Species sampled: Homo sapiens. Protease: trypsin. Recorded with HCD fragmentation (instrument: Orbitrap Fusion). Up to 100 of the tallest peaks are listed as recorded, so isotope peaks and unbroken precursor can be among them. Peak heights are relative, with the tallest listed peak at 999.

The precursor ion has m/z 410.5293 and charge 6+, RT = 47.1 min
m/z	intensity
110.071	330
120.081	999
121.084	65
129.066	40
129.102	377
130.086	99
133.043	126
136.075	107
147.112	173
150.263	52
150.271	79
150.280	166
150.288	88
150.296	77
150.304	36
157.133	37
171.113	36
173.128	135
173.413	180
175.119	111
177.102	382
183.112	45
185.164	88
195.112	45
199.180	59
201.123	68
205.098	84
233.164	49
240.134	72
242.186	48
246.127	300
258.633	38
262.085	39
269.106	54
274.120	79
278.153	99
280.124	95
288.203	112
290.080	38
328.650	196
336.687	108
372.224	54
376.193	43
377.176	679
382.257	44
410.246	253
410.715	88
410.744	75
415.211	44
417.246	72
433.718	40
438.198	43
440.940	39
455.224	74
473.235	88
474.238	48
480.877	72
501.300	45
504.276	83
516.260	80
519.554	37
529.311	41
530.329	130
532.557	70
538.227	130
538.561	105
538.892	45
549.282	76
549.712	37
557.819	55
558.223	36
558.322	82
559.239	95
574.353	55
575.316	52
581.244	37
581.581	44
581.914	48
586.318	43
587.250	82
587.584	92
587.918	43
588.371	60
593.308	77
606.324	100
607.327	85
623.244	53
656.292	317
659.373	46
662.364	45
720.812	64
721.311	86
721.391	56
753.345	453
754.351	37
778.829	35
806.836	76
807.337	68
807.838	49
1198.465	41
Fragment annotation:
110.07 imm. H
120.08 imm. F
121.08 imm. F isotope
129.10 y1-H2O
130.09 y1-NH3
147.11 y1
242.19 b2
258.63 y4++
278.15 y2
415.21 y3
473.24 KEQS internal
474.24 KEQS internal isotope
480.88 y11+++
516.26 y4
538.23 y13+++
538.56 y13+++ isotope
538.89 y13+++ 2nd isotope
558.32 a5
586.32 b5
587.25 y14+++
587.58 y14+++ isotope
587.92 y14+++ 2nd isotope
720.81 y11++
721.31 y11++ isotope
806.84 y13++
807.34 y13++ isotope
807.84 y13++ 2nd isotope
ID: LKEQSIFGDHRDEEEETHMK
Estimated confidence: 99%
Mods: none
Calculated monoisotopic mass: 2457.1231 Da
Mass error: +3.7 ppm
Matched intensity: 33%
Backbone bonds with an ion: 9 of 19
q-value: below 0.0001
From protein: Drebrin (DBN1, Q16643)
Position in protein: 251-270
Organism: Homo sapiens